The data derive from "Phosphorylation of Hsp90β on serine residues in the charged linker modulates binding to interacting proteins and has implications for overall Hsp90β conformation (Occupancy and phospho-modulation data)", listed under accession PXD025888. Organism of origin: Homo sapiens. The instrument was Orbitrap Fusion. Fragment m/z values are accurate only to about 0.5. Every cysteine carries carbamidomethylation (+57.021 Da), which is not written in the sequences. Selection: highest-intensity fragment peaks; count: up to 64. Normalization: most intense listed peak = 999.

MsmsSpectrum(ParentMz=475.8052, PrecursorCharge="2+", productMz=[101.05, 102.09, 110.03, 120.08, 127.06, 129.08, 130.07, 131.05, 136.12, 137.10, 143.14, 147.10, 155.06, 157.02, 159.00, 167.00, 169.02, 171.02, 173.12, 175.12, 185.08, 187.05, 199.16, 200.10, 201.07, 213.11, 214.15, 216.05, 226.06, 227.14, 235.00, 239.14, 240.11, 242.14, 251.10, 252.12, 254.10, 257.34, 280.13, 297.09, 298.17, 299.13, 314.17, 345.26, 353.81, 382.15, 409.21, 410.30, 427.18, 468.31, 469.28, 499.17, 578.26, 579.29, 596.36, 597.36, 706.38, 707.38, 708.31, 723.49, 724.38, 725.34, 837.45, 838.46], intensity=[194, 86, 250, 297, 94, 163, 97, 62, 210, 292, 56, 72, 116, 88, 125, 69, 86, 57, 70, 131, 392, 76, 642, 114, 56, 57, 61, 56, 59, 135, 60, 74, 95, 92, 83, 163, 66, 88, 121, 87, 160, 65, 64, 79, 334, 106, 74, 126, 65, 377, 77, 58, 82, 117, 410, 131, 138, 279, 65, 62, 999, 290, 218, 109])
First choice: IIQQGLIR[+10.0083]
How sure: very strong, 99%
PTMs: a heavy SILAC label on R8 | Monoisotopic mass: 949.5948 Da | Error: +1.1 ppm | Intensity explained: 47%
Peak labels:
y1-18 167.00
y1 185.08
a2 199.16
b2 227.14
y2-18 280.13
y2 298.17
y4 468.31
y4 iso1 469.28
y5-17 579.29
y5 596.36
y5 iso1 597.36
y6-17 707.38
y6-17 iso1 708.31
y6 724.38
y6 iso1 725.34
y7 837.45
y7 iso1 838.46